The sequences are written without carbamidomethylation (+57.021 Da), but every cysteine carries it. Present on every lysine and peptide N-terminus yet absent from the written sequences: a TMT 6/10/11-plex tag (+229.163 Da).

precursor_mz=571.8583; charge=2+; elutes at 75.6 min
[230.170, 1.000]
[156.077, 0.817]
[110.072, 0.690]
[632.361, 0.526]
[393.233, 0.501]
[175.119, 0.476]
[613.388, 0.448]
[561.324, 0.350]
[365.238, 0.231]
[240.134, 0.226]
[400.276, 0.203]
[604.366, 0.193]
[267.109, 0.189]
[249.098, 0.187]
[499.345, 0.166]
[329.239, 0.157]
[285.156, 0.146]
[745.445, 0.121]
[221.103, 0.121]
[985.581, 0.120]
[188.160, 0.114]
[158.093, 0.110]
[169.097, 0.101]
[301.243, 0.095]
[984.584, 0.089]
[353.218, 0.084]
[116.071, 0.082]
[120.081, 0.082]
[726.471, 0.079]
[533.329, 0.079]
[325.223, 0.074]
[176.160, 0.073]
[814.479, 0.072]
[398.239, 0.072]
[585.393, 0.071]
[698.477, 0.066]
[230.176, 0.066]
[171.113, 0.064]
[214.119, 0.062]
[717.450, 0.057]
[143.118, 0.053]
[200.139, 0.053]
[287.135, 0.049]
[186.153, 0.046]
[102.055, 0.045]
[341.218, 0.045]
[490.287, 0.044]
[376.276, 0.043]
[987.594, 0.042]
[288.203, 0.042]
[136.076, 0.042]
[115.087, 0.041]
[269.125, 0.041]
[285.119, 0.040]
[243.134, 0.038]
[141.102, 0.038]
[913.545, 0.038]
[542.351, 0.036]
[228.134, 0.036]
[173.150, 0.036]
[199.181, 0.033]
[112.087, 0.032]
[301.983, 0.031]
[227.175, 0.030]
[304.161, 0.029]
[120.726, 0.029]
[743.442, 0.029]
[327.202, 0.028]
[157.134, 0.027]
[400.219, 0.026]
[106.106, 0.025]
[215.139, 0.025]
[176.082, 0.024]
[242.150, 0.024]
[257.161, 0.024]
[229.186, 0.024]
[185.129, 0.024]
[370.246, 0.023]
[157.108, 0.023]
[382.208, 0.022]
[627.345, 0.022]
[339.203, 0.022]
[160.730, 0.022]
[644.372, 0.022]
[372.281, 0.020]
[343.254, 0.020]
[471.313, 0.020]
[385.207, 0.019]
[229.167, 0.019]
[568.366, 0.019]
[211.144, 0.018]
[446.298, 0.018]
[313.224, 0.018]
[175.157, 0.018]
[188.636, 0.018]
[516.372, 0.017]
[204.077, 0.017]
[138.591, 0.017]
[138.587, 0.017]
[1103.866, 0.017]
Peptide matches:
* VAVNLLER	0.99
Modifications: only the fixed ones
Formula: C48[13C]4H92N13[15N]O14
Calculated mass: 1141.7022 Da
Backbone bonds with an ion: 7 of 7
Observed mass: 1141.702 Da
Matched peaks: 102.055 = imm. E, 112.087 = imm. R-NH3, 157.108 = y_1-H2O, 158.093 = y_1-NH3, 175.119 = y_1, 230.170 = intact tag, 287.135 = y_2-NH3, 301.243 = a_1, 304.161 = y_2, 329.239 = b_1, 372.281 = a_2, 400.219 = y_3-NH3, 400.276 = b_2, 499.345 = b_3, 585.393 = a_4, 613.388 = b_4, 627.345 = y_5-NH3, 644.372 = y_5, 698.477 = a_5, 726.471 = b_5, 743.442 = y_6, 814.479 = y_7

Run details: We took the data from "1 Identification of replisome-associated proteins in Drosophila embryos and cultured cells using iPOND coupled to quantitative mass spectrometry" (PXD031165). Species sampled: Drosophila melanogaster. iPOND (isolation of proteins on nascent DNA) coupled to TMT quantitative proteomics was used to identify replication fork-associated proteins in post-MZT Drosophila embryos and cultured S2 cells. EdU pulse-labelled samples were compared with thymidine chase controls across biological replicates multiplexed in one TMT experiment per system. Proteins were subjected to digestion with trypsin. Spectra were acquired by HCD fragmentation.